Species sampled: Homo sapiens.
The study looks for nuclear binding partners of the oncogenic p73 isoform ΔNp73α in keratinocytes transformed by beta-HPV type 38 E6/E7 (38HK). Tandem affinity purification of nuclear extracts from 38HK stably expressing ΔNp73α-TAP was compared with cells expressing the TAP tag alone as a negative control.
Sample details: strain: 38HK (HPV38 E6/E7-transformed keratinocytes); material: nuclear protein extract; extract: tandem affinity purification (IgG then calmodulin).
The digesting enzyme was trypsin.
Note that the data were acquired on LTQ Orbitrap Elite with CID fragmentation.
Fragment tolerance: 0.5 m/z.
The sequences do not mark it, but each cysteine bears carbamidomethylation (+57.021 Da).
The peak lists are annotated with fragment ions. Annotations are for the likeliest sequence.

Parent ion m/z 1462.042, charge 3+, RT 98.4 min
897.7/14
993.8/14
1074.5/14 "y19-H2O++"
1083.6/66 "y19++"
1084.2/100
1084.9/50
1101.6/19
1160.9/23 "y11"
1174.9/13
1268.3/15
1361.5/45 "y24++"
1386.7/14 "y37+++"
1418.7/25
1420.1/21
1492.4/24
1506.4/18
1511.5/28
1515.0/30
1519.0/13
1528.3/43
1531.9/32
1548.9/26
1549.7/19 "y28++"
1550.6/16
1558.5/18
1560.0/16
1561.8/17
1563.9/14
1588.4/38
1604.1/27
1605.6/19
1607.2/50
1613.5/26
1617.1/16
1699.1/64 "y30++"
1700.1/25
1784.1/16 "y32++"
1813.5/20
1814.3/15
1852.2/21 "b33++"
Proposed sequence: VQADEQFGIWLDSSSPEQ[+0.9840]TVPYLWSEETPATPIGQAIHR [20%]; VQADEQFGIWLDSSSPEQTVPYLWSEETPATPIGQ[+0.9840]AIHR [15%]
The peaks do not settle the modification site.